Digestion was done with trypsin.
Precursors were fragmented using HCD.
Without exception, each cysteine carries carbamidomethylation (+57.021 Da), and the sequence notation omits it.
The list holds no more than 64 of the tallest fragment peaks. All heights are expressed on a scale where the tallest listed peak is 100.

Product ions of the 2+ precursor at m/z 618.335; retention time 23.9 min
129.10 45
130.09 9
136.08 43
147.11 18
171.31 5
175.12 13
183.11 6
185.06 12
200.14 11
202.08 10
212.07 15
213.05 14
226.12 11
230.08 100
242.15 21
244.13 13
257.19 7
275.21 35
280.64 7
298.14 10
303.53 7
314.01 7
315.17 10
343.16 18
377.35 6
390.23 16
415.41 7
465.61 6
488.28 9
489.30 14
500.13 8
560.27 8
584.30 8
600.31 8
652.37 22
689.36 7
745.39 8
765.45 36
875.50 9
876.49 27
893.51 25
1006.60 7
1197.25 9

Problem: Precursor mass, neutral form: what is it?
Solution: 1234.655 Da, where the mass equals 2 times (m/z − 1.00728).

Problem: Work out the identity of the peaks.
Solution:
mz,ion
147.11,y1
275.21,y2
390.23,y3
489.30,y4
652.37,y5
765.45,y6
893.51,y7
1006.60,y8
230.08,b2
343.16,b3
129.10,y1-H2O
130.09,y1-NH3
875.50,y7-H2O
876.49,y7-NH3
212.07,b2-H2O
213.05,b2-NH3
202.08,a2
315.17,a3
242.15,internal IQ
244.13,internal DK
136.08,imm Y

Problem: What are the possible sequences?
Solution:
* DNIQLYVDKK (high, 99%)

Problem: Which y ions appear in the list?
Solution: y1, y2, y3, y4, y5, y6, y7 and y8.